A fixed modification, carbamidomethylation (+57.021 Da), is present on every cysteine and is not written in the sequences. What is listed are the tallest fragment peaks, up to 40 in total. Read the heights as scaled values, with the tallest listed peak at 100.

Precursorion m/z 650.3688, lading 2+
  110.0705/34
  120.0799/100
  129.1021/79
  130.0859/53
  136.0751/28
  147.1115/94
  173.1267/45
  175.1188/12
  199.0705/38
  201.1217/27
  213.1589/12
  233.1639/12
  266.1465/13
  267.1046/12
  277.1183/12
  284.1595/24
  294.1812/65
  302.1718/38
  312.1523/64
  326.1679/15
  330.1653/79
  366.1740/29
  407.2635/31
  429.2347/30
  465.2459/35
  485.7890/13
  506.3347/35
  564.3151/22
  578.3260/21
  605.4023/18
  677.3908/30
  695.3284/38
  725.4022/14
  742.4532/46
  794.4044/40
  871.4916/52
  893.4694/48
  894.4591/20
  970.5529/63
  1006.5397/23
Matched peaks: 147.1115 -> y1; 294.1812 -> y2; 407.2635 -> y3; 506.3347 -> y4; 605.4023 -> y5; 742.4532 -> y6; 871.4916 -> y7; 970.5529 -> y8; 485.7890 -> y8 2+; 330.1653 -> b3; 429.2347 -> b4; 695.3284 -> b6; 794.4044 -> b7; 893.4694 -> b8; 1006.5397 -> b9; 129.1021 -> y1-H2O; 130.0859 -> y1-NH3; 199.0705 -> b2-H2O; 312.1523 -> b3-H2O; 302.1718 -> a3; 173.1267 -> int SI-CO; 201.1217 -> int SI; 213.1589 -> int IV; 366.1740 -> int VEH; 465.2459 -> int VEHV; 110.0705 -> imm H; 120.0799 -> imm F
Interpretation: [+42.0106]-SSIVEHVVLFK
Match confidence: 0.99
Other candidates: none in contention
Mods: acetylation on the N-terminus | Calculated mass: 1298.7234 Da | Precursor mass error: -0.3 ppm | Matched intensity: 84% | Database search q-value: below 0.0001 | Neutral mass: 1298.723 Da

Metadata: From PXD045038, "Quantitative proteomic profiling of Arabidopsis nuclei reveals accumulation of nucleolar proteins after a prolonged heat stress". The sample comes from Arabidopsis thaliana. Percoll-gradient nuclei isolation from seedlings; nuclear proteins stacked in SDS-PAGE gel, in-gel trypsin digestion; nanoAcquity nanoLC coupled to Q Exactive Plus, data-dependent acquisition, label-free XIC quantification (Proline). Recorded for this sample: strain: Col-0; material: seedling nuclei; time: 15-day-old seedlings; medium: MS medium with 1% sucrose; extract: nuclear protein extract. Cleaved with trypsin. Acquisition instrument: Q Exactive Plus.